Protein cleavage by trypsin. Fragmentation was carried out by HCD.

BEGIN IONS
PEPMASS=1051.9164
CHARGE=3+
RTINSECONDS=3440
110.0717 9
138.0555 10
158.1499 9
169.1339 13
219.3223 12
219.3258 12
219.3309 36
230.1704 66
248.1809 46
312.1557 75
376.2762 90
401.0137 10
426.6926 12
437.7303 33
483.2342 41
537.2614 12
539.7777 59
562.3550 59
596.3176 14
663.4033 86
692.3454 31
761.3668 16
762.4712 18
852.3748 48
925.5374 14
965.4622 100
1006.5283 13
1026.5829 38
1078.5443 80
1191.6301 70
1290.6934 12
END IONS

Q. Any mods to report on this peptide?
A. Yes, it carries a TMT 6/10/11-plex tag on the N-terminus, carbamidomethylation on C5 and a TMT 6/10/11-plex tag on K23.

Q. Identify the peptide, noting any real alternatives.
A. [+229.1629]-YSPDC[+57.0215]IIIVVSNPVDILTYVTWK[+229.1629]
Match confidence: near certain

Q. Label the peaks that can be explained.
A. 965.4622 is b6; 376.2762 is y1; 663.4033 is y3; 1078.5443 is b7; 312.1557 is internal-PVD; 1191.6301 is b8; 230.1704 is cleaved tag; 562.3550 is y2; 852.3748 is b5; 1026.5829 is y6; 692.3454 is b4; 762.4712 is y4; 925.5374 is y5; 1290.6934 is b9

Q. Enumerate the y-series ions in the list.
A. y1, y2, y3, y4, y5 and y6.

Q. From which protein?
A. L-lactate dehydrogenase B chain (LDHB, P07195), residues 128 to 150.

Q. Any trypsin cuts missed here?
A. No.